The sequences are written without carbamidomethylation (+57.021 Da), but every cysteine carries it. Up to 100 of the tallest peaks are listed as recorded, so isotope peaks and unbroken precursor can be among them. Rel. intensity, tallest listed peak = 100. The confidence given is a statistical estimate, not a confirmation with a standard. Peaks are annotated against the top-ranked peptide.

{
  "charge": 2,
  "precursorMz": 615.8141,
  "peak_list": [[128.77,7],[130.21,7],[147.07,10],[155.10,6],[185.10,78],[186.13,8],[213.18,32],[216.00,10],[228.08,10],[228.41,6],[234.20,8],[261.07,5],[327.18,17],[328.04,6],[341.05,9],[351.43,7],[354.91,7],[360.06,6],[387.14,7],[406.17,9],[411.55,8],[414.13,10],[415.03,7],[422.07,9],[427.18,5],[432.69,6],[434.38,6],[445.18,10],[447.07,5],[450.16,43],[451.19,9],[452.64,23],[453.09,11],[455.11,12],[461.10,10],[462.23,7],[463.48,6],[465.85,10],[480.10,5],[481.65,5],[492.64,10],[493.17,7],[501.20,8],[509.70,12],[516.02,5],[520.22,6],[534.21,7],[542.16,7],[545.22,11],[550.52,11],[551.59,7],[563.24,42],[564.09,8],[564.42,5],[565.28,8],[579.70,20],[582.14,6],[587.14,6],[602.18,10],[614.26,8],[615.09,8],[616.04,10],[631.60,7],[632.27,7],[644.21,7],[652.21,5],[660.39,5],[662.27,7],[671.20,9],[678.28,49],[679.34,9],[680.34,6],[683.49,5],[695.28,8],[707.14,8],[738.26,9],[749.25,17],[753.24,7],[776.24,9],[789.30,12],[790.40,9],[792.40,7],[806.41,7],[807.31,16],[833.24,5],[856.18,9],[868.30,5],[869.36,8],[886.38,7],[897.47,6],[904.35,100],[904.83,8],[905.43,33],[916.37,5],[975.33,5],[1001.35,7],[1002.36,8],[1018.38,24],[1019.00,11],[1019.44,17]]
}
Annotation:
  904.35 y8+
  185.10 a2+
  678.28 y6+
  450.16 y4+
  563.24 y5+
  213.18 b2+
  1018.38 y9+
  452.64 y8++
  327.18 b3+
  807.31 y7+
  509.70 y9++
  789.30 y7-H2O+
  545.22 y5-H2O+
  147.07 y1+
  451.19 y4+ isotope
  406.17 b4-H2O+
  679.34 y6+ isotope
  564.09 y5+ isotope
  234.20 y2+
  886.38 y8-H2O+
  1001.35 y9-NH3+
  868.30 b8+
Hits:
  VINPEN(+0.98)LSESK	0.98
PTMs: deamidation on N6; Chemical formula: C52H87N13O21; Calculated mass: 1229.6139 Da; Matched intensity: 45%; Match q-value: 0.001; From protein: ATP synthase subunit beta (atpD, Q10Z38); Location: 211-221; Neutral mass: 1229.614 Da; Order not fixed by the main ion series: V1-I2

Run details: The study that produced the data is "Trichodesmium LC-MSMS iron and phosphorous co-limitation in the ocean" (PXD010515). The origin of the sample is Trichodesmium erythraeum IMS101. The sample: strain: IMS101. enzyme=trypsin. The data come from Orbitrap Fusion. Fragment m/z values are accurate only to about 0.5.